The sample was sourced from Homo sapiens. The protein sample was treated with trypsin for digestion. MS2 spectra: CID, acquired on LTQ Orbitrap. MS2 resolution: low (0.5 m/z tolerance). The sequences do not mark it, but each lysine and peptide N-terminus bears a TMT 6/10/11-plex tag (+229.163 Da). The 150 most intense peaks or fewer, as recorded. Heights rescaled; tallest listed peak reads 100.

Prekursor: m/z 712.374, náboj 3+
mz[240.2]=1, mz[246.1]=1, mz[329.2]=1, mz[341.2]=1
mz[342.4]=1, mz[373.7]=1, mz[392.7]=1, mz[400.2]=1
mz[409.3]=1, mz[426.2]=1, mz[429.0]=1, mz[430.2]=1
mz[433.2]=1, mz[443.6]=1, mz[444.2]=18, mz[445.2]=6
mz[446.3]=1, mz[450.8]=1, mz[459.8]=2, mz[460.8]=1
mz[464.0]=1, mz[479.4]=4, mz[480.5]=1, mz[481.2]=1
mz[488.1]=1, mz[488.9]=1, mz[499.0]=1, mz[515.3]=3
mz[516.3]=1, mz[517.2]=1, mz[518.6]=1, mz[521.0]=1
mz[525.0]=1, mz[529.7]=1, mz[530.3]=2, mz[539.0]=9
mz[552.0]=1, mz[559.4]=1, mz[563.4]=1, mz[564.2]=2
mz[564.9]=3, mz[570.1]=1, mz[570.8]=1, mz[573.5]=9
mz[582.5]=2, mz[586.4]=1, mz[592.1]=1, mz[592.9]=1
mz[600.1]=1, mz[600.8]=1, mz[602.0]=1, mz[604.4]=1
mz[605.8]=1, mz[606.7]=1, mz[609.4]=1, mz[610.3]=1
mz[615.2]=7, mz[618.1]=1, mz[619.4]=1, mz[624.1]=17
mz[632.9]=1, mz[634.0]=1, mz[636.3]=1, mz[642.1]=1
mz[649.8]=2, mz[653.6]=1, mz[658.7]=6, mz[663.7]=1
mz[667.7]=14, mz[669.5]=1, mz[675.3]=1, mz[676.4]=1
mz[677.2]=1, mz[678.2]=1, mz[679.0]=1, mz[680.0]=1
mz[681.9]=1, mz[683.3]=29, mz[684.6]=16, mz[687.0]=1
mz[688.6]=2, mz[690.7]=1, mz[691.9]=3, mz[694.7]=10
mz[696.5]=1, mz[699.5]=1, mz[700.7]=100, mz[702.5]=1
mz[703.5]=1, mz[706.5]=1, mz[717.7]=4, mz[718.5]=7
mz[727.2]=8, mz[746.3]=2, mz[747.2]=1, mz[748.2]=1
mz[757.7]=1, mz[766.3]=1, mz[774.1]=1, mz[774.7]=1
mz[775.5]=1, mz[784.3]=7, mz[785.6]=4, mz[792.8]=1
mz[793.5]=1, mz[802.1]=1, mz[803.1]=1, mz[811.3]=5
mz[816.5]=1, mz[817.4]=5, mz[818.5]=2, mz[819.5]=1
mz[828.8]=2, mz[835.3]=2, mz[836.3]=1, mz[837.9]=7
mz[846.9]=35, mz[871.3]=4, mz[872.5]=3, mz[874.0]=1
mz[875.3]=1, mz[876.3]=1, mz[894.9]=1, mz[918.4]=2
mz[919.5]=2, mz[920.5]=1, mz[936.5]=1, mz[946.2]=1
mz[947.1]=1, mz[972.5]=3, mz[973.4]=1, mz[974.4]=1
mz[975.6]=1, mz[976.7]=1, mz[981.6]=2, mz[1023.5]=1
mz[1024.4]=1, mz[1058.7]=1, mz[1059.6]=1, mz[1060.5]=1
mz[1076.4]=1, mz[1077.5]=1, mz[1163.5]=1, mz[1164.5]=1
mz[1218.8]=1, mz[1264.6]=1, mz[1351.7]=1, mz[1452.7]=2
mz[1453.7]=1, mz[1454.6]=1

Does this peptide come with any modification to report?
No, nothing to report.

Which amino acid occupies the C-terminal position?
It is arginine (R).

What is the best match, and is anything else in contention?
SLSSAAATGTSTSTPAAPTAR, confident

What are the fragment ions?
[(444.2, "y4"), (515.3, "y5"), (683.3, "y7"), (784.3, "y8"), (871.3, "y9"), (972.5, "y10"), (817.4, "b7"), (918.4, "b8"), (539.0, "b10++"), (727.2, "b14++"), (846.9, "b17++"), (573.5, "b11-H2O++"), (624.1, "b12-H2O++ or b12-NH3++"), (667.7, "b13-H2O++ or b13-NH3++"), (445.2, "y4 isotope"), (516.3, "y5 isotope"), (818.5, "b7 isotope"), (872.5, "y9 isotope"), (973.4, "y10 isotope")]

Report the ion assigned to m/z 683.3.
The peak at m/z 683.3 comes from y7, that is, the last 7 residues (PAAPTAR), charge 1+.

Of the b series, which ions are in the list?
b7, b8, b10, b14 and b17.